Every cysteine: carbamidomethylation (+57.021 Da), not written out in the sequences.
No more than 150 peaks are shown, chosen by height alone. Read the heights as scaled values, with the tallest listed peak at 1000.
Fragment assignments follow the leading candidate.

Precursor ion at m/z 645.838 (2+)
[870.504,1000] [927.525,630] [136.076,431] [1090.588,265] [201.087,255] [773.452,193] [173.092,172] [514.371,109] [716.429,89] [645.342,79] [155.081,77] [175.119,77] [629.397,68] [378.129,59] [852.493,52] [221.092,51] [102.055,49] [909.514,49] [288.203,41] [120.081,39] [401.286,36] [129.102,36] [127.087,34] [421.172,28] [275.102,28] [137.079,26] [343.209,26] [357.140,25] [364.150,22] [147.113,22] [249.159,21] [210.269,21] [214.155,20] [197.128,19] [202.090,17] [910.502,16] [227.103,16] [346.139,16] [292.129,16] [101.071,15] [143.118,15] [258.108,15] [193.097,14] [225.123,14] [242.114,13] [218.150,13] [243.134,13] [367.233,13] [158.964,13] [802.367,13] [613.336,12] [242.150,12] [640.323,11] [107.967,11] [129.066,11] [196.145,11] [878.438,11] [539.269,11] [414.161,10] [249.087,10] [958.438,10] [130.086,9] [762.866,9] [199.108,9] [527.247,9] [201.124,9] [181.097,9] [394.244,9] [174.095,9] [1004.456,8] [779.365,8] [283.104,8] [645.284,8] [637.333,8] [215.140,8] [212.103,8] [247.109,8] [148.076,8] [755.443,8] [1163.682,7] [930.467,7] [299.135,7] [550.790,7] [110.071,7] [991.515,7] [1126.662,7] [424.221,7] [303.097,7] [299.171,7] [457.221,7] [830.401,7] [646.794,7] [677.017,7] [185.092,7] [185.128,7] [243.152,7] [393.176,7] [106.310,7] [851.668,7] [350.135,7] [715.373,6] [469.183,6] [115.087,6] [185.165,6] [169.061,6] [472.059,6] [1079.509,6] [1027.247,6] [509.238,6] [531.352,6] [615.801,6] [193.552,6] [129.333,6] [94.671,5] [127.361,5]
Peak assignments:
175.12: y1 +R
288.20: y2 +L
401.29: y3 +L
514.37: y4 +L
629.40: y5 +D
716.43: y6 +S
773.45: y7 +G
870.50: y8 +P
927.53: y9 +G
1090.59: y10 +Y
201.09: b2 +AE
364.15: b3 +Y
421.17: b4 +G
755.44: y7-H2O
852.49: y8-H2O
909.51: y9-H2O
910.50: y9-NH3
346.14: b3-H2O
173.09: a2
393.18: a4
127.09: internal GP-CO
155.08: internal GP
193.10: internal YG-CO
212.10: internal GPG
221.09: internal YG
242.11: internal PGS
299.14: internal GPGS
350.14: internal EYG
357.14: internal PGSD
102.06: Imm-E
136.08: Imm-Y
137.08: Imm-Y 13C
174.10: a2 13C
202.09: b2 13C
First choice: AEYGPGSDLLLR 0.99
PTMs: none
Elemental formula: C57H91N15O19
Monoisotopic mass: 1289.6616 Da
Bonds covered: 10 of 11
Protein: Putative Surface associated S-layer protein (NCAV_0187, A0A2K5AP30)
Organism: Candidatus Nitrosocaldus
Measured neutral mass: 1289.661 Da
Termini: one end was not made by the enzyme
Stretches of unproven order: A1-E2

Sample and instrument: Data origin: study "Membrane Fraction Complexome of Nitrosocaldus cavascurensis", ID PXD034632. The sample was sourced from Candidatus Nitrosocaldus cavascurensis. The peptides result from digestion with trypsin. Mass spectrometer used: Q Exactive HF. Fragment peaks have been charge-reduced to 1+ wherever their charge could be determined.